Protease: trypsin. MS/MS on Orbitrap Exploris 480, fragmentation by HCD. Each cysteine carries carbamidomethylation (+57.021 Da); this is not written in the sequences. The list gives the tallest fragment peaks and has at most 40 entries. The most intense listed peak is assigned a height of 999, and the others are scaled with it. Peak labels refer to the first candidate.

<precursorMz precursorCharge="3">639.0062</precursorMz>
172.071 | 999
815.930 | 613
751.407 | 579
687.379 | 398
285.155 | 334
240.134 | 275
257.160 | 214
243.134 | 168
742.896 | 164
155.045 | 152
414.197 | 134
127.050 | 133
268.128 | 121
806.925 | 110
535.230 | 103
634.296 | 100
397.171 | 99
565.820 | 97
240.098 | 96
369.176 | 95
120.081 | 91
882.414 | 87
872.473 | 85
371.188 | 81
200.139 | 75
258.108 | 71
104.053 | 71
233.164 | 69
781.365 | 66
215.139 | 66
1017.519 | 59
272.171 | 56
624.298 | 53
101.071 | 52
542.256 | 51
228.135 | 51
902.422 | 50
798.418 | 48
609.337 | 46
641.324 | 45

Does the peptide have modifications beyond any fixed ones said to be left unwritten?
No, nothing to report.

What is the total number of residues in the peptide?
Length: 17 residues.

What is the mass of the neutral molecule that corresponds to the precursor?
The calculation (m/z − 1.00728) × 3 returns 1913.997 Da.

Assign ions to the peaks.
272.171 = y2 +PR; 565.820 = y9++; 609.337 = y10++ +S; 687.379 = y12++ +VG; 751.407 = y13++ +Q; 815.930 = y14++ +E; 872.473 = y15++ +I; 172.071 = b2 +GN; 285.155 = b3 +I; 414.197 = b4 +E; 542.256 = b5 +Q; 641.324 = b6 +V; 742.896 = y13-NH3++; 806.925 = y14-H2O++; 155.045 = b2-NH3; 268.128 = b3-NH3; 397.171 = b4-NH3; 624.298 = b6-NH3; 257.160 = a3; 200.139 = internal NI-CO; 215.139 = internal IE-CO; 228.135 = internal NI; 240.098 = internal EQ-H2O; 243.134 = internal IE; 258.108 = internal EQ; 101.071 = imm(Q)

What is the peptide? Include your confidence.
GNIEQVGSPLELYSRPR
Conf.: very strong, 99%
Probably mixed in: GTSDDKGQLMTFVEACR, 3+, precursor 638.96. Ions: 535.230 = y4; 634.296 = y5; 781.365 = y6; 882.414 = y7; 902.422 = b9